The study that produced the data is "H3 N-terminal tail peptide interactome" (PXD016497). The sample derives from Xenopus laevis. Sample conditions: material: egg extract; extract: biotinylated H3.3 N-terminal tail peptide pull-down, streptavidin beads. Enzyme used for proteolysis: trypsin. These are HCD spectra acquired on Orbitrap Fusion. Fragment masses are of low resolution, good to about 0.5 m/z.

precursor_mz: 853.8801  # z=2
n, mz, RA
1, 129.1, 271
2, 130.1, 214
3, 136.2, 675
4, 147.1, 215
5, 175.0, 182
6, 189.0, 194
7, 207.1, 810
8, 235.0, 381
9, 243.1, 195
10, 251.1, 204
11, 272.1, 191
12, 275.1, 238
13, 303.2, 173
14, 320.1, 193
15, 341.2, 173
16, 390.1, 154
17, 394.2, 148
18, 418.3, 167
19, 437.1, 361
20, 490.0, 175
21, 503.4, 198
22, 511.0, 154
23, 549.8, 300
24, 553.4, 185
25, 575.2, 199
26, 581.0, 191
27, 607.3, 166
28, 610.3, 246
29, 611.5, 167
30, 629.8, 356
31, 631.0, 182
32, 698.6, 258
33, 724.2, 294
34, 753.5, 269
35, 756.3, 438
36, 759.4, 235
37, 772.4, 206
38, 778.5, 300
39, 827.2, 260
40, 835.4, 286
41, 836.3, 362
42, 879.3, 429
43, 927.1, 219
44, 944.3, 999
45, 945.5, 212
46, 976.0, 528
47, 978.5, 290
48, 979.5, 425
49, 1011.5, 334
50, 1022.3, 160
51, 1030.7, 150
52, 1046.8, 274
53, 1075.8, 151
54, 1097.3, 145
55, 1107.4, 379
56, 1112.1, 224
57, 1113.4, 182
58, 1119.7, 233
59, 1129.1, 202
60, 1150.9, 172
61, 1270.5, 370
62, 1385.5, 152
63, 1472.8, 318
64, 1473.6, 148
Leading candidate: AYSDYEVTWSDDKK
Reliability: 99%
Matched intensity: 35% | Cleavages seen: 10 of 13 | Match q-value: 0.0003 | Taxon: Xenopus laevis | Order not fixed by the main ion series: A1-Y2, W9-D11
Matched peaks: 129.1 -> y1-H2O; 136.2 -> imm. Y; 147.1 -> y1; 207.1 -> a2; 235.0 -> b2; 275.1 -> y2; 390.1 -> y3; 437.1 -> b4; 490.0 -> y8 2+; 575.2 -> y5-NH3; 778.5 -> y6; 879.3 -> y7; 978.5 -> y8; 1097.3 -> b9-H2O; 1107.4 -> y9; 1270.5 -> y10; 1385.5 -> y11; 1472.8 -> y12; 1473.6 -> y12 M+1